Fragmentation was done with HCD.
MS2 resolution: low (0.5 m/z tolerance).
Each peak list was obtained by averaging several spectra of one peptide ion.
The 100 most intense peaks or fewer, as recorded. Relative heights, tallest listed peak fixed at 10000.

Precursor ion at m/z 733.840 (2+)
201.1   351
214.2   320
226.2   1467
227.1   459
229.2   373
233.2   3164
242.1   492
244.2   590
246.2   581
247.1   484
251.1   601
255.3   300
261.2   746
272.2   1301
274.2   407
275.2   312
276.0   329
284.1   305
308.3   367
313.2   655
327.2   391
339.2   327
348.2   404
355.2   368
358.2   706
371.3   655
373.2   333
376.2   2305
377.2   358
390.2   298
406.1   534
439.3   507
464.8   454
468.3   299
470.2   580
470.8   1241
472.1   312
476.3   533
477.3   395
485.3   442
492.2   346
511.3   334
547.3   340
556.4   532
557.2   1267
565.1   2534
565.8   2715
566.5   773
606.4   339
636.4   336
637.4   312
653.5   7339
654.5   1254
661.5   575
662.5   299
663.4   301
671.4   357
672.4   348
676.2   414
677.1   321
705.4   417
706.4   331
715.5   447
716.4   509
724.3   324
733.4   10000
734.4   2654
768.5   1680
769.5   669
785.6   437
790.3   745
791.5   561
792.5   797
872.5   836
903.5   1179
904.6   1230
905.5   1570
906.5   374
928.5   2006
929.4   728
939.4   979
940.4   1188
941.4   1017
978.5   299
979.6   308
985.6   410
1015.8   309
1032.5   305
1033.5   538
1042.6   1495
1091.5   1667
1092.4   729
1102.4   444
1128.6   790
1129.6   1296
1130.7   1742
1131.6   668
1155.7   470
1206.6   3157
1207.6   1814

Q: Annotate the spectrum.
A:
* 233.2 = a2
* 255.3 = y2-NH3
* 261.2 = b2
* 272.2 = y2
* 327.2 = y6²⁺
* 348.2 = a3
* 358.2 = b3-H2O
* 371.3 = y3
* 376.2 = b3
* 377.2 = b3 iso1
* 464.8 = y8²⁺
* 468.3 = y4-NH3
* 485.3 = y4
* 511.3 = a4
* 556.4 = y5
* 636.4 = y6-NH3
* 653.5 = y6
* 654.5 = y6 iso1
* 768.5 = y7
* 769.5 = y7 iso1
* 928.5 = y8
* 929.4 = y8 iso1
* 1091.5 = y9
* 1092.4 = y9 iso1
* 1206.6 = y10
* 1207.6 = y10 iso1

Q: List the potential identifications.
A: FLDYC[Carbamidomethyl]DPANVPR
Conf.: confident, 99%
Runners-up: none